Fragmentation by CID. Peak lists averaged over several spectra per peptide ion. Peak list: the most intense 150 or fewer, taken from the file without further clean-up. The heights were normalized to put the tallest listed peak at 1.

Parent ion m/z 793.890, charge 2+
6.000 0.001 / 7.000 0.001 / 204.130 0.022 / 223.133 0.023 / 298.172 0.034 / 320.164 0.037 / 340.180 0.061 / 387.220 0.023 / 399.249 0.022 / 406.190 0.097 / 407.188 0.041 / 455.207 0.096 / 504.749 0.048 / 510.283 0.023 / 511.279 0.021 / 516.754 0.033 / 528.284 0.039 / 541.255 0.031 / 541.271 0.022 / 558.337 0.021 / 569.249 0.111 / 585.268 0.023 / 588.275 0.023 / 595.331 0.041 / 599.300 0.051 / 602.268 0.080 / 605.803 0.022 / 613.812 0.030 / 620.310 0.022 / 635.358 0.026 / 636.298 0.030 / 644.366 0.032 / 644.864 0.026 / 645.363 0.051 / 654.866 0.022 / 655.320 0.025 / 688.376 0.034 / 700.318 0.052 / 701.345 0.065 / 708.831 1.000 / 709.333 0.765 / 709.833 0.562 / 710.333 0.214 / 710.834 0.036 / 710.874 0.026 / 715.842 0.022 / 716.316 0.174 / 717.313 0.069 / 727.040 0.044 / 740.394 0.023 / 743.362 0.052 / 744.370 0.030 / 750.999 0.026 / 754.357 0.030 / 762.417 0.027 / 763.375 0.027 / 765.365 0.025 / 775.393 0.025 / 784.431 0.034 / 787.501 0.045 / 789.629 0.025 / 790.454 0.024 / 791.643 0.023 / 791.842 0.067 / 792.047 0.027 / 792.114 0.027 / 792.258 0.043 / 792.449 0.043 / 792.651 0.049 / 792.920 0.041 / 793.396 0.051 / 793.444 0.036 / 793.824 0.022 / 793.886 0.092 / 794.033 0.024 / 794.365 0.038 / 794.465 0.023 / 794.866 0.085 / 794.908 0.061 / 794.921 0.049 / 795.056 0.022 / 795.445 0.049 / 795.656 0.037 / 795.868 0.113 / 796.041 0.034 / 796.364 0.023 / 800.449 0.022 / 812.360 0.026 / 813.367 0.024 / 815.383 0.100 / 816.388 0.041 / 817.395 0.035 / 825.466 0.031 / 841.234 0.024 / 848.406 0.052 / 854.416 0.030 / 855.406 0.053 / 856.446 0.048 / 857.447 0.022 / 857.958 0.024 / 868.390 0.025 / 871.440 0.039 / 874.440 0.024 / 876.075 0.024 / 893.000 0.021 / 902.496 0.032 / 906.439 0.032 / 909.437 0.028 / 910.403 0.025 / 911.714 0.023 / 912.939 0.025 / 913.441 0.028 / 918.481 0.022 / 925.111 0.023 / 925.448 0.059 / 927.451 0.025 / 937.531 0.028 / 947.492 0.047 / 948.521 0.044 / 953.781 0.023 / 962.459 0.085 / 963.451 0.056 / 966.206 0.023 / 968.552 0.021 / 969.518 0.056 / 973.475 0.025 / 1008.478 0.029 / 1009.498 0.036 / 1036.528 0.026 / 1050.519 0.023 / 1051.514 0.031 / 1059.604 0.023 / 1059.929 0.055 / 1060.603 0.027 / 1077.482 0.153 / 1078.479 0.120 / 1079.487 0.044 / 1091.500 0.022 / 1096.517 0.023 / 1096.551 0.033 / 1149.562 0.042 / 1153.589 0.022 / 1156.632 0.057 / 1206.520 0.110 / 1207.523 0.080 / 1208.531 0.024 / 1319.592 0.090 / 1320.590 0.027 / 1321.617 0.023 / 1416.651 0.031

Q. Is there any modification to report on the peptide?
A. Modifications to report: none.

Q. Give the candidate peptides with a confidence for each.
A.
* GLPLEDFVFYSDGK (99%)

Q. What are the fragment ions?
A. 708.831 (y12^2), 709.333 (y12^2 isotope), 709.833 (y12^2 2nd isotope), 710.333 (y12^2 3rd isotope), 716.316 (y6), 1077.482 (y9), 1078.479 (y9 isotope), 569.249 (y5), 1206.520 (y10), 815.383 (y7), 406.190 (y4), 455.207 (int(PLED)), 793.886 (precursor^2), 1319.592 (y11), 962.459 (y8), 602.268 (int(PLEDF)), 1207.523 (y10 isotope), 717.313 (y6 isotope), 701.345 (int(PLEDFV)), 340.180 (int(PLE)), 963.451 (y8 isotope), 700.318 (y12-NH3^2), 1079.487 (y9 2nd isotope), 816.388 (y7 isotope), 407.188 (y4 isotope), 871.440 (b8), 817.395 (y7 2nd isotope), 1416.651 (y12), 754.357 (b7-H2O), 1320.590 (y11 isotope), 765.365 (y13^2), 1208.531 (y10 2nd isotope), 510.283 (b5), 204.130 (y2)

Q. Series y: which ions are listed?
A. y2, y4, y5, y6, y7, y8, y9, y10, y11, y12 and y13.

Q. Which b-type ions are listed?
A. b5 and b8.

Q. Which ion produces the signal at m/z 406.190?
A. At m/z 406.190: y4, corresponding to the last 4 residues (SDGK), charge 1+.

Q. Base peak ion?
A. The peak at m/z 708.831 is y12^2: the last 12 residues (PLEDFVFYSDGK), charge 2+.